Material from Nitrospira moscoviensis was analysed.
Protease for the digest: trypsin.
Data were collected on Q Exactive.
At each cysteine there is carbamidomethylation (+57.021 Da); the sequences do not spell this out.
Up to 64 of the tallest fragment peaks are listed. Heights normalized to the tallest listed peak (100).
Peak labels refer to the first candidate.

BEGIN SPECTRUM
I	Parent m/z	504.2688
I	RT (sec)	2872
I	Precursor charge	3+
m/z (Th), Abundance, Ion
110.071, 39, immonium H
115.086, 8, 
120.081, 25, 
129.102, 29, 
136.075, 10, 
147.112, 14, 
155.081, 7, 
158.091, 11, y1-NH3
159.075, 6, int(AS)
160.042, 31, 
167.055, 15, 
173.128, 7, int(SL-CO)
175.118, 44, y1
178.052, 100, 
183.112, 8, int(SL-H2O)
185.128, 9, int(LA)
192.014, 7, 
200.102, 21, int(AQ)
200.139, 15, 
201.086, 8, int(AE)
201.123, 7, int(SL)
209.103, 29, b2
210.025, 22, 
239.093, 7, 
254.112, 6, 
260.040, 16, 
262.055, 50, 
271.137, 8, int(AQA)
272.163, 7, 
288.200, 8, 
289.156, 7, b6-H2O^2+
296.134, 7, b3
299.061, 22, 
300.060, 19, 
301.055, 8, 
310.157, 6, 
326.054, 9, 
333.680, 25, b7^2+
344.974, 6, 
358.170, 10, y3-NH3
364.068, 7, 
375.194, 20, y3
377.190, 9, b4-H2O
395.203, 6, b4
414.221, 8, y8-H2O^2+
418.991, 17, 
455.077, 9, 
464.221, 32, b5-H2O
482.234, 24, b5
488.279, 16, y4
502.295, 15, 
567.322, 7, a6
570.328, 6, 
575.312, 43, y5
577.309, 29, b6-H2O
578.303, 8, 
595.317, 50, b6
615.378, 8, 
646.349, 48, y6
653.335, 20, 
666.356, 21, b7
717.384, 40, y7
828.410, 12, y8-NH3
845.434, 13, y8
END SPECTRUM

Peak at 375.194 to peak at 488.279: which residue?
Gap of 113.085 observed, consistent with residue mass 113.084 for leucine or isoleucine (L/I).

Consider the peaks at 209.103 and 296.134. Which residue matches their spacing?
Spacing 87.031 -> serine (S), residue mass 87.032.

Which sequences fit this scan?
- HASVSLAQAASLAER 99%

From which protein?
PepSY domain-containing protein (NITMOv2_2572, A0A0K2GDF8), residues 33 to 47.

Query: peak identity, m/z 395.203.
For m/z 395.203, the assignment is b4: the first 4 residues (HASV), charge 1+.

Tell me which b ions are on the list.
b2, b3, b4, b5, b6 and b7.